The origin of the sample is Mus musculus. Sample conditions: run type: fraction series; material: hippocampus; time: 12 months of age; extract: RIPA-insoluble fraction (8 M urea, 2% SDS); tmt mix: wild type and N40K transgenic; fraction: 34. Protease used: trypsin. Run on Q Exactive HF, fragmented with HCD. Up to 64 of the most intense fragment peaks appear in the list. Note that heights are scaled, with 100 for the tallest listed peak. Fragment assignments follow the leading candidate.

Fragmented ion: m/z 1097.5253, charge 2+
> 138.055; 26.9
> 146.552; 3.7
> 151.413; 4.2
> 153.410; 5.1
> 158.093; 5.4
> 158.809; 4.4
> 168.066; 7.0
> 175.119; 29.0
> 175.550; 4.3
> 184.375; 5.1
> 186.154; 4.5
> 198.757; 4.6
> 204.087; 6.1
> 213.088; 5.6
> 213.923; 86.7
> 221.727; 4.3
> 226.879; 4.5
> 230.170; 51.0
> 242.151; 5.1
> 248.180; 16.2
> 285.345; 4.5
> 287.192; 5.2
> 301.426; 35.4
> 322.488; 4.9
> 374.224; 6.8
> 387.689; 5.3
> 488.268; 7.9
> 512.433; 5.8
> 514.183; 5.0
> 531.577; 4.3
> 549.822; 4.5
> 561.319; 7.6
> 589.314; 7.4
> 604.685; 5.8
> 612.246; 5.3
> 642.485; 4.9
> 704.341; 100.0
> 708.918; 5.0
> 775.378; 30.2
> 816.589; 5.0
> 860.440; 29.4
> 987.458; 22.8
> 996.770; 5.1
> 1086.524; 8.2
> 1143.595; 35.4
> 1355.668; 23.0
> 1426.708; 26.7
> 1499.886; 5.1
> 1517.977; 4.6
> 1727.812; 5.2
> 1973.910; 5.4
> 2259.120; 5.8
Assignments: y1-NH3 (158.09), y1 (175.12), intact tag (230.17), b1 (287.19), b2 (374.22), b3 (488.27), a4 (561.32), b4 (589.31), b5 (704.34), b6 (775.38), y7 (860.44), b8 (987.46), b9 (1086.52), y10-CH4SO (1143.60), y12-CH4SO (1355.67), y13-CH4SO (1426.71)
Best hit: [TMT6plex]-GSNTDAPDVM[Oxidation]TGNC[Carbamidomethyl]LLQR
P(correct): 0.99
Modifications: a TMT 6/10/11-plex tag on the N-terminus, oxidation on M10 and carbamidomethylation on C14 | Elemental formula: C85[13C]4H149N26[15N]O33S2 | Mass error: +0.2 ppm | Organism: Mus musculus | Residues whose order the peaks leave open: P7-D8, M10-T11, G12-Q17